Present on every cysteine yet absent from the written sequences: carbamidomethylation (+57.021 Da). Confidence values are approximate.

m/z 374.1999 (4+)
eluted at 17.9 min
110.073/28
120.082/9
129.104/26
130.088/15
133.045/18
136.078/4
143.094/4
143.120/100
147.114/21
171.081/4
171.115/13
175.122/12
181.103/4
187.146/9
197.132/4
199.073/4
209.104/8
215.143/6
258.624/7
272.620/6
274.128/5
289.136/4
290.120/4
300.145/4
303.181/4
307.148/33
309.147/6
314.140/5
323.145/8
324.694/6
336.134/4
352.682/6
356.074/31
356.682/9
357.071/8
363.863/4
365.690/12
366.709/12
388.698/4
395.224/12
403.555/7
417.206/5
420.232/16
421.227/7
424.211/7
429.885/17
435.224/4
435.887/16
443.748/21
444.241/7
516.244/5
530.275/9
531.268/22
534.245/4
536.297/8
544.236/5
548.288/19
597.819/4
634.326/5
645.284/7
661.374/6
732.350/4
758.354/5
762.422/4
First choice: GLESHAHTIQICK (99%)
Modified residues: only the fixed ones
Elemental formula: C63H104N20O20S
Calculated mass: 1492.7456 Da
Precursor error: +16.6 ppm
Share of listed intensity explained: 53%
Backbone bonds with an ion: 8 of 12
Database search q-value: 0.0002
From protein: ATP-binding cassette sub-family F member 1 (ABCF1, Q8NE71)
Position in protein: 730-742
Organism: Homo sapiens
Neutral mass: 1492.770 Da
Peptide ends: one end was not made by the enzyme
Order not fixed by the main ion series: G1-L2, S4-H7
Fragment ions:
147.11 → y1
307.15 → y2
420.23 → y3
548.29 → y4
661.37 → y5
762.42 → y6
597.82 → y10 2+
171.12 → b2
732.35 → b7
417.21 → b8 2+
129.10 → y1-H2O
130.09 → y1-NH3
290.12 → y2-NH3
531.27 → y4-NH3
289.14 → b6-H2O 2+
143.12 → a2
187.15 → int(TI-CO)
197.13 → int(TI-H2O)
209.10 → int(HA)
215.14 → int(TI)
110.07 → immonium H
133.05 → immonium C(cam)

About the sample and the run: The material is from Homo sapiens. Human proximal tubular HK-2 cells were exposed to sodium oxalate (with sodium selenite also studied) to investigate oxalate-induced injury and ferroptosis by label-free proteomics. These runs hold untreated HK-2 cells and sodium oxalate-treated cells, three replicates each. Conditions of this sample: strain: HK-2; material: cells; treatment: sodium oxalate. Proteins were subjected to digestion with trypsin. Instrument and fragmentation method: Q Exactive, HCD.